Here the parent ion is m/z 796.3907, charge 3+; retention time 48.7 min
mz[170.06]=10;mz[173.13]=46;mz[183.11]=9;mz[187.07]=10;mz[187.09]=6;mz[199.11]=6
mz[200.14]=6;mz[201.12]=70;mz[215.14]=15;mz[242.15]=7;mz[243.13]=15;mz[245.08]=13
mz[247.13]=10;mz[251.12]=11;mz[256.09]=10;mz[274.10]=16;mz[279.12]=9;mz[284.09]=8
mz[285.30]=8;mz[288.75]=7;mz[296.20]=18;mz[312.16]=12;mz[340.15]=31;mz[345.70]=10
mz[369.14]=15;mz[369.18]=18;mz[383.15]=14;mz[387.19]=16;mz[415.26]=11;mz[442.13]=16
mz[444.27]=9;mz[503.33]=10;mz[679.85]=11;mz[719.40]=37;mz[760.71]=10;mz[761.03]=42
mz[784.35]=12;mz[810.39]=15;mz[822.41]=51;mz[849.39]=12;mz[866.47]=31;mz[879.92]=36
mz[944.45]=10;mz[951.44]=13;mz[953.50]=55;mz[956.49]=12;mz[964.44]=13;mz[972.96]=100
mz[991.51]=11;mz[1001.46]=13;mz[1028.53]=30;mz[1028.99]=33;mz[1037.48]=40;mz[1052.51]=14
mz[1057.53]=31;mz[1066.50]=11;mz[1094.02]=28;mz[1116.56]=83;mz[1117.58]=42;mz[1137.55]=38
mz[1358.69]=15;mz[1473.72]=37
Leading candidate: ISLEGEDGLDEIYSFSESLRK
Posterior probability: 99%
Mods: none | Chemical formula: C104H163N25O39 | Precursor mass error: -1.6 ppm | Explained intensity: 60% | Protein: X-ray repair cross-complementing protein 5 (XRCC5, P13010) | Taxon: Homo sapiens | Residues whose order the peaks leave open: G8-L9, E11-I12, S16-E17, S18-K21
Annotated peaks: 173.13 is a2, 183.11 is b2-H2O, 187.07 is int(EG), 200.14 is y3-NH3²⁺, 201.12 is b2, 215.14 is int(LE-CO), 243.13 is int(LE), 245.08 is int(ED), 296.20 is b3-H2O, 387.19 is int(SLEG), 503.33 is y4, 679.85 is y11²⁺, 719.40 is y6, 822.41 is y14²⁺, 866.47 is y7, 879.92 is y15²⁺, 944.45 is y16²⁺, 953.50 is y8, 964.44 is y17-NH3²⁺, 972.96 is y17²⁺, 1037.48 is y18²⁺, 1094.02 is y19²⁺, 1116.56 is y9, 1137.55 is y20²⁺, 1358.69 is y11, 1473.72 is y12

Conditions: Taxonomy: Homo sapiens. Experimental condition: run type: fraction series; strain: Hep3B; material: cells; health: hepatocellular carcinoma; method: Q Exactive, data-dependent LC-MS/MS; fraction: fraction 7. Precursor fragmentation: HCD.